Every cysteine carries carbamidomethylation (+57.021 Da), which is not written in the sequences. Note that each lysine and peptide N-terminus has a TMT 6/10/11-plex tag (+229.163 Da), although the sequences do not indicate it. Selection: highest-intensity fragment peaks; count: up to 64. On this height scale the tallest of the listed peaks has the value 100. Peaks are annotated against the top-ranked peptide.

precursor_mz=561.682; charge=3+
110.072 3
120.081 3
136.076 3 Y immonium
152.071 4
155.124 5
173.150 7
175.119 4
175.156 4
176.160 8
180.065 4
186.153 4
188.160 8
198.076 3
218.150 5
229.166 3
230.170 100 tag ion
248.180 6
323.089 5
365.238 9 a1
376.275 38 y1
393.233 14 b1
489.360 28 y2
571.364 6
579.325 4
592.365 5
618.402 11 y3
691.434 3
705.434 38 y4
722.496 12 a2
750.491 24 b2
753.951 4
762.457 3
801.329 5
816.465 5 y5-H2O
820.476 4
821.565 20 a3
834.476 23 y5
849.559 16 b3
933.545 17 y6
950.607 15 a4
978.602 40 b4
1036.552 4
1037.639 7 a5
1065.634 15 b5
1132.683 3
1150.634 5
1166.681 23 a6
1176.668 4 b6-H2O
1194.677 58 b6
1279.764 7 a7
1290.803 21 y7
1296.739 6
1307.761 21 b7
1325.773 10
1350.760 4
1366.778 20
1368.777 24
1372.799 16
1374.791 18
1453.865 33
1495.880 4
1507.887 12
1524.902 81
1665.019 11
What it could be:
* YKVESEIK	0.99
Elemental formula: C69[13C]12H134N13[15N]3O21; Matched intensity: 61%; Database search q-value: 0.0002; Order not fixed by the main ion series: none

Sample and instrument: The sample under study is from Staphylococcus aureus. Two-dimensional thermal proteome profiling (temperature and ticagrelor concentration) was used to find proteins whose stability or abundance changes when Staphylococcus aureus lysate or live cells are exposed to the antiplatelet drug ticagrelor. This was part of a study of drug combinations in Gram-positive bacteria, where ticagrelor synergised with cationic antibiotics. Sample conditions: tmt mix: ticagrelor doses and temperatures (2D thermal proteome profiling). The digesting enzyme was trypsin. The instrument was Q Exactive.